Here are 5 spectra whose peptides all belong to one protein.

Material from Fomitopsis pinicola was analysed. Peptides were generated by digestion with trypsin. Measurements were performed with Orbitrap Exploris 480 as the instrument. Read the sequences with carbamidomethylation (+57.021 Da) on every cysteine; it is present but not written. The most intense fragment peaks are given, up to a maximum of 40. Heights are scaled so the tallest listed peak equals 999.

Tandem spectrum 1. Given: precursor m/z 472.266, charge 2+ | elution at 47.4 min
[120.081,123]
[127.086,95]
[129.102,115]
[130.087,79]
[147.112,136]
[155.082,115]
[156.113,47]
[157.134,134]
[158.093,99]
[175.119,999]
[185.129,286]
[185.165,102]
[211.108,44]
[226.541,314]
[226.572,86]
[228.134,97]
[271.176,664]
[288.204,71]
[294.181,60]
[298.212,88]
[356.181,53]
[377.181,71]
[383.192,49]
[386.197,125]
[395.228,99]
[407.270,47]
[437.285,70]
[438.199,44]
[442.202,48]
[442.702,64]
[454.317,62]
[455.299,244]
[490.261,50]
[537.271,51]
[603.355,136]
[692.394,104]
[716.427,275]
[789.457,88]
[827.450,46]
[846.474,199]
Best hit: PGPGEVLFK (confidence 0.99)
Fragment assignments: 120.081 = immonium F | 127.086 = a2 | 129.102 = y1-H2O | 130.087 = y1-NH3 | 147.112 = y1 | 155.082 = b2 | 294.181 = y2 | 383.192 = internal PGEV | 395.228 = y7++ | 407.270 = y3 | 438.199 = b5 | 537.271 = b6 | 692.394 = y6 | 789.457 = y7 | 846.474 = y8

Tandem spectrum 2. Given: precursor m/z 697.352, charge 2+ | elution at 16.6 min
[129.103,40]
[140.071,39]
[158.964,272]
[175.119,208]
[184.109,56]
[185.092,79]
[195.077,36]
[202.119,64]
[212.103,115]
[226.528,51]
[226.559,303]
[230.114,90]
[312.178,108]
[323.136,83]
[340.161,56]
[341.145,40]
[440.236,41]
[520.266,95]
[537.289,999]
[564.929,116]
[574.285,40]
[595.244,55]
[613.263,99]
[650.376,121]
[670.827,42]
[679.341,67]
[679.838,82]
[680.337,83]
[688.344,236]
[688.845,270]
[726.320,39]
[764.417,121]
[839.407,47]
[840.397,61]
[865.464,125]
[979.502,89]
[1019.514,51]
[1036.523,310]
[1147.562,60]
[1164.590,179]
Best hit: QTQGNTNIPQHR (confidence 0.99)
Fragment assignments: 175.119 = y1 | 202.119 = a2 | 212.103 = b2-H2O | 230.114 = b2 | 312.178 = y2 | 340.161 = b3-H2O | 341.145 = b3-NH3 | 440.236 = y3 | 520.266 = y4-NH3 | 537.289 = y4 | 574.285 = y10-NH3++ | 613.263 = b6-NH3 | 650.376 = y5 | 688.344 = precursor-H2O++ | 688.845 = precursor-H2O++ iso1 | 726.320 = b7-H2O | 764.417 = y6 | 839.407 = b8-H2O | 865.464 = y7 | 979.502 = y8 | 1036.523 = y9 | 1147.562 = y10-NH3 | 1164.590 = y10

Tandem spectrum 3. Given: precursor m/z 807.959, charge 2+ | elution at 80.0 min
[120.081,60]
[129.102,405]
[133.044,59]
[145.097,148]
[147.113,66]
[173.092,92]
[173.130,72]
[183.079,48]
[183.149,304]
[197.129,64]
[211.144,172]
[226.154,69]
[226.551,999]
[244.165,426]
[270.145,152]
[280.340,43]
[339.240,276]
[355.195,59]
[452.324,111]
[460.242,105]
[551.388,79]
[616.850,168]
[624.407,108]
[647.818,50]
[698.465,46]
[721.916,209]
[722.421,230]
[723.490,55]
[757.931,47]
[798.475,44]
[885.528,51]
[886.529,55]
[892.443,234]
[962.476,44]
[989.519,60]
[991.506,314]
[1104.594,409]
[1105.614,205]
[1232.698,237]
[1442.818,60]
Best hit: TAPIKLVFDAVSEPK (confidence 0.99)
Fragment assignments: 120.081 = immonium F | 129.102 = y1-H2O | 145.097 = a2 | 147.113 = y1 | 173.092 = b2 | 183.149 = internal PI-CO | 211.144 = internal PI | 226.154 = y2-H2O | 244.165 = y2 | 270.145 = b3 | 339.240 = internal PIK | 355.195 = y3-H2O | 452.324 = internal PIKL | 460.242 = y4 | 551.388 = internal PIKLV | 616.850 = y11++ | 624.407 = b6 | 698.465 = internal PIKLVF | 721.916 = y13++ | 722.421 = y13++ iso1 | 892.443 = y8 | 991.506 = y9 | 1104.594 = y10 | 1232.698 = y11 | 1442.818 = y13

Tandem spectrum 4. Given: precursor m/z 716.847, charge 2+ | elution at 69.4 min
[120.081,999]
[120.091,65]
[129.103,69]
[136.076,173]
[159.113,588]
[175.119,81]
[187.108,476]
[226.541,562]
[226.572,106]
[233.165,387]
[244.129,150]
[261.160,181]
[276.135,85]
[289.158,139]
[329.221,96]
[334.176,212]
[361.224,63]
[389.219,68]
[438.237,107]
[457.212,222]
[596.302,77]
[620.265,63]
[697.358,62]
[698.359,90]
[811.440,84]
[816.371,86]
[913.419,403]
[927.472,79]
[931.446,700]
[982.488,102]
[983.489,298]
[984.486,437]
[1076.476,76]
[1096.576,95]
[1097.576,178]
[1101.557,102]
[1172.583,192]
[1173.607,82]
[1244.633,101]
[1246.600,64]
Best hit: SVGLYPPWEDGGR (confidence 0.99)
Fragment assignments: 136.076 = immonium Y | 159.113 = a2 | 175.119 = y1 | 187.108 = b2 | 244.129 = b3 | 289.158 = y3 | 334.176 = internal GLY | 457.212 = y8++ | 816.371 = y7 | 913.419 = y8 | 1076.476 = y9 | 1246.600 = y11

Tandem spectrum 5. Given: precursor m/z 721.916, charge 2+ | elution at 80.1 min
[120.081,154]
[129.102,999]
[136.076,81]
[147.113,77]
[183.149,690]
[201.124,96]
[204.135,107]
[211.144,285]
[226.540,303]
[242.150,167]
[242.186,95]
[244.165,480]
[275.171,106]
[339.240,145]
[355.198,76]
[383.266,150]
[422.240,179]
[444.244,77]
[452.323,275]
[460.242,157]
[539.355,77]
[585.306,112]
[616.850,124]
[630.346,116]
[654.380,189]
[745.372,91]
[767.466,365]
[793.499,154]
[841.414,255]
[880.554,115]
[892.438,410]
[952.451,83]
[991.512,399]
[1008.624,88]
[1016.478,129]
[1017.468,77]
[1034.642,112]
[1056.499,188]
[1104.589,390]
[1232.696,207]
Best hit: PIKLVFDAVSEPK (confidence 0.99)
Fragment assignments: 120.081 = immonium F | 129.102 = y1-H2O | 147.113 = y1 | 183.149 = a2 | 211.144 = b2 | 242.186 = internal IK | 244.165 = y2 | 339.240 = b3 | 355.198 = y3-H2O | 452.323 = b4 | 460.242 = y4 | 616.850 = y11++ | 630.346 = y6 | 745.372 = y7 | 892.438 = y8 | 991.512 = y9 | 1104.589 = y10 | 1232.696 = y11

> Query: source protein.
Enoyl reductase (ER) domain-containing protein (FOMPIDRAFT_1023738, S8FFX6, Fomitopsis schrenkii).

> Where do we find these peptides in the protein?
PGPGEVLFK (26-34), SVGLYPPWEDGGR (145-157), TAPIKLVFDAVSEPK (229-243), PIKLVFDAVSEPK (231-243), QTQGNTNIPQHR (277-288).

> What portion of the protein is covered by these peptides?
14% (49 of 346 residues).